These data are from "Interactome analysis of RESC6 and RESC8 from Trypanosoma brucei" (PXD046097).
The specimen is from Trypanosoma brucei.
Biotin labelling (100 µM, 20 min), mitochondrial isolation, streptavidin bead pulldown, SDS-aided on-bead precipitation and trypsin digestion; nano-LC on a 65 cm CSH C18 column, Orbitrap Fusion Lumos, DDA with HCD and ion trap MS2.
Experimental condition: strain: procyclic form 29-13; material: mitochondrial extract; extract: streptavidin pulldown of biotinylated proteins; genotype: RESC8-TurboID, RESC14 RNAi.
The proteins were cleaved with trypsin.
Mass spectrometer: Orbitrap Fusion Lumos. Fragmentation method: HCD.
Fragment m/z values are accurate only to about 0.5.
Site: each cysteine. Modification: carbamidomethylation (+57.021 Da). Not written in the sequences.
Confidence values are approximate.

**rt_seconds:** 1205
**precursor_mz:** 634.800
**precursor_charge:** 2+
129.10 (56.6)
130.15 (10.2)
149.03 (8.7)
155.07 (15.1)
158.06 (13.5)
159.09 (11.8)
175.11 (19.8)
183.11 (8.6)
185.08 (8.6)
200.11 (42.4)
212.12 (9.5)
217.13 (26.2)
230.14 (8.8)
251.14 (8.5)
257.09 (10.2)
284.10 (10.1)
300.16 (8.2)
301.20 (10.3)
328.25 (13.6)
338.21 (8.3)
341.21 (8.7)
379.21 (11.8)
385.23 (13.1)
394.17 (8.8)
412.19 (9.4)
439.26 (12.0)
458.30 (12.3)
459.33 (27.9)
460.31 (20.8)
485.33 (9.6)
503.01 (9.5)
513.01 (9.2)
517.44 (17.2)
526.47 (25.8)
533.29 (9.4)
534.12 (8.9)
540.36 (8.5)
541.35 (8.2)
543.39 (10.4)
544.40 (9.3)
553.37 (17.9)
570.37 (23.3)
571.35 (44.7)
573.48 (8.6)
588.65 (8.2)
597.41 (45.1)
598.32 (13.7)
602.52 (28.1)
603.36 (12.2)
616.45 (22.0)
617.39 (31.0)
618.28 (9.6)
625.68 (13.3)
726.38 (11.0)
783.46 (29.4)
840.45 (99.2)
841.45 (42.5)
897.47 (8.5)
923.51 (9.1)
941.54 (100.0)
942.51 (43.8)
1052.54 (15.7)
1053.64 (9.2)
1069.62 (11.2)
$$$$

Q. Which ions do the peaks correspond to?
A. 129.10 b2, 175.11 y1, 200.11 b3, 300.16 a4, 328.25 b4, 338.21 y2, 412.19 b5-NH3, 439.26 y3, 458.30 a6, 540.36 y4, 543.39 b7, 597.41 y5, 598.32 y5 M+1, 726.38 y6, 783.46 y7, 840.45 y8, 841.45 y8 M+1, 923.51 y9-H2O, 941.54 y9, 942.51 y9 M+1, 1052.54 y10-NH3, 1053.64 y10-NH3 M+1, 1069.62 y10

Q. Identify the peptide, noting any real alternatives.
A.
  AGAQTGGEGTTYR 99%

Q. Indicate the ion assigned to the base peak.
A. The ion y9 gives the peak at m/z 941.54; it corresponds to the last 9 residues (TGGEGTTYR), charge 1+.

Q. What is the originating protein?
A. Uncharacterized protein (Tb11.02.4380, Q385B6), residues 63 to 75.

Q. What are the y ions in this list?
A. y1, y2, y3, y4, y5, y6, y7, y8, y9 and y10.